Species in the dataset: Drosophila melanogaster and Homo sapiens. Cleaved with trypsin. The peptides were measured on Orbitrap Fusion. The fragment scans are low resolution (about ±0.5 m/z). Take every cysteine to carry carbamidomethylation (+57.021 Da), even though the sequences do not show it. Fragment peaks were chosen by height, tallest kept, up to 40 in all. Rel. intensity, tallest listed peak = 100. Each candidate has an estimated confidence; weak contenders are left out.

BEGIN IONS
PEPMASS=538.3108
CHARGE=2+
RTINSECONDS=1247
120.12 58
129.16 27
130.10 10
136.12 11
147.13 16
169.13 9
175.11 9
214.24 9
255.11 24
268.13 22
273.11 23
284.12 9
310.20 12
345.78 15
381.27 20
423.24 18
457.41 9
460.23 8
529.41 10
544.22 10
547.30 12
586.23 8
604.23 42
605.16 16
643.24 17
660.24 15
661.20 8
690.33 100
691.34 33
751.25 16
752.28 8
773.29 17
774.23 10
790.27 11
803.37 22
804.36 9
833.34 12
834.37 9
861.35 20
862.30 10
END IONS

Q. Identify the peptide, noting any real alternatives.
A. GSQLPAVLYK (99%)

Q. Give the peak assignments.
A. 147.13 y1+ +K | 310.20 y2+ +Y | 423.24 y3+ +L | 690.33 y6+ +PAV | 345.78 y6++ | 803.37 y7+ +L | 273.11 b3+ +GSQ | 129.16 y1-H2O+ | 255.11 b3-H2O+ | 529.41 p-H2O++ | 136.12 immonium Y | 691.34 y6+ isotope | 804.36 y7+ isotope